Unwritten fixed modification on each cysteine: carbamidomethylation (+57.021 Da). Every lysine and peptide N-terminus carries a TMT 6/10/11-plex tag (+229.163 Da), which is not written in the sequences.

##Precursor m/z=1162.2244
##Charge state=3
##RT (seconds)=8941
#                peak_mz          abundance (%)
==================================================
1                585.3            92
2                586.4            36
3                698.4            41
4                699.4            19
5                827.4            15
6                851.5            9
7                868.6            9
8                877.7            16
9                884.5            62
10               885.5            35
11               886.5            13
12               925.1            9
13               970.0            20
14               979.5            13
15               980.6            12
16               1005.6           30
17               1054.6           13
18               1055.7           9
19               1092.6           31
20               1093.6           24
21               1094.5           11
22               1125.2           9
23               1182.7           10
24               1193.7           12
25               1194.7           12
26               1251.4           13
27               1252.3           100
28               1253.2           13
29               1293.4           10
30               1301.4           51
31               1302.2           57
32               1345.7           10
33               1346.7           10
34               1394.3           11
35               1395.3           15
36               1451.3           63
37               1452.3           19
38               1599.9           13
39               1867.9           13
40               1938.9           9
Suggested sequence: AFMEAAEITDEDNSIAAMYQAVGELPQANR [90%]
Monoisotopic mass: 3483.6489 Da | Precursor mass error: +0.7 ppm | Bonds covered: 11 of 29 | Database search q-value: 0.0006 | Source protein: Rac GTPase-activating protein 1 (RACGAP1, Q9H0H5) | Species: Homo sapiens | Neutral mass: 3483.651 Da | Residues whose order the peaks leave open: A1-E7, D10-M18, P26-R30
Identified fragments:
585.3	y5
586.4	y5 iso1
698.4	y6
699.4	y6 iso1
827.4	y7
884.5	y8
885.5	y8 iso1
925.1	b15-H2O^2
979.5	b7
1054.6	y10
1055.7	y10 iso1
1092.6	b8
1093.6	b8 iso1
1182.7	y11
1193.7	b9
1251.4	b21^2
1301.4	b22^2
1345.7	y12
1346.7	y12 iso1
1394.3	b24^2

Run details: Species of origin: Homo sapiens. Recorded for this sample: fraction: 2. The protease here was trypsin. Acquisition: CID on Orbitrap Fusion Lumos. Fragment masses are of low resolution, good to about 0.5 m/z.